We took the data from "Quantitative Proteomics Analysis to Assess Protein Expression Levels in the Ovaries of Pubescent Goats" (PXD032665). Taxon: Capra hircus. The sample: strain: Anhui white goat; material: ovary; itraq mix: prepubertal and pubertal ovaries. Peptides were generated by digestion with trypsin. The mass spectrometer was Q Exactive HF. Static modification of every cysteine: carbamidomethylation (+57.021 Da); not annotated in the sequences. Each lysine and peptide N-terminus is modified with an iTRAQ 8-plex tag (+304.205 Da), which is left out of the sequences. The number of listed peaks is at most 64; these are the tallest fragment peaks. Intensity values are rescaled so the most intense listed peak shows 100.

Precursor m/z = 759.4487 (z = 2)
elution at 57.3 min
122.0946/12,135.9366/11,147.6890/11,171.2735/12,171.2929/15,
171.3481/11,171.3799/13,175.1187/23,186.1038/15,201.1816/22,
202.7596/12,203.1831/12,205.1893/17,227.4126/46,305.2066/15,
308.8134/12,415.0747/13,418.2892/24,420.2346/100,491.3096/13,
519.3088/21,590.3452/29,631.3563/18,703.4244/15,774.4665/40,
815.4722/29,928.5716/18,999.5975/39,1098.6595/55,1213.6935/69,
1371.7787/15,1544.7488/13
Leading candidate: DVALALAALSGGR
Confidence in the match: 99%
PTMs: only the fixed ones; Molecular formula: C59[13C]7H116N19[15N]O20; Mass error: -3.4 ppm; Protein match: Lysophosphatidylcholine acyltransferase 4 (LPCAT4, A0A8C2NYC6); Position in protein: 391-403
Labelled peaks:
y(1) 175.1187
y(7) 631.3563
y(9) 815.4722
y(10) 928.5716
y(11) 999.5975
y(12) 1098.6595
b(1) 420.2346
b(2) 519.3088
b(3) 590.3452
b(4) 703.4244
b(5) 774.4665
a(2) 491.3096